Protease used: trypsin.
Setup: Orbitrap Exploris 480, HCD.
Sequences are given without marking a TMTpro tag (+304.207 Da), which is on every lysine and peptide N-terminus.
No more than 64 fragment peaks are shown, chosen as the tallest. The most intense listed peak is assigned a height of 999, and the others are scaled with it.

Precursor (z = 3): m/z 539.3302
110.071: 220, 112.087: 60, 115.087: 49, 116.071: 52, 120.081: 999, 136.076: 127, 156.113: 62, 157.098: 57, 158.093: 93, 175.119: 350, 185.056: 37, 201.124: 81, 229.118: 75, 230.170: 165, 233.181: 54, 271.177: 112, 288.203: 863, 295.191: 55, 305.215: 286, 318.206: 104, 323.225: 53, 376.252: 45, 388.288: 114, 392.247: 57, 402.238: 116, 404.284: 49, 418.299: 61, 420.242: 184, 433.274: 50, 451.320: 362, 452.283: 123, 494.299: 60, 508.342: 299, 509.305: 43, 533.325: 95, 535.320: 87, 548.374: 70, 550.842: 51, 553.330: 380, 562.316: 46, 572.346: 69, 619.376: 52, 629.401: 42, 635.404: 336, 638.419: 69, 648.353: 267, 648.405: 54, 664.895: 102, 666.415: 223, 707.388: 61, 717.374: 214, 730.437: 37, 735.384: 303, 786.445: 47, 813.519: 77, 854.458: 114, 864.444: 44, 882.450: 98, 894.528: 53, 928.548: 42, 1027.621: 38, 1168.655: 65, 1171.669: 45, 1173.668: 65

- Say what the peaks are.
  175.119 is y_1 | 288.203 is y_2 | 629.401 is y_5 | 813.519 is y_7 | 928.548 is y_8 | 1027.621 is y_9 | 433.274 is b_1 | 295.191 is b_2^2 | 402.238 is b_4^2 | 494.299 is b_6^2 | 550.842 is b_7^2 | 664.895 is b_9^2 | 158.093 is y_1-NH3 | 271.177 is y_2-NH3 | 572.346 is b_2-NH3 | 786.445 is b_4-NH3 | 533.325 is p-H2O^3 | 112.087 is R-NH3 immonium | 305.215 is cleaved tag

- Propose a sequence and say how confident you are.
  QRVDALLLDLR (99%)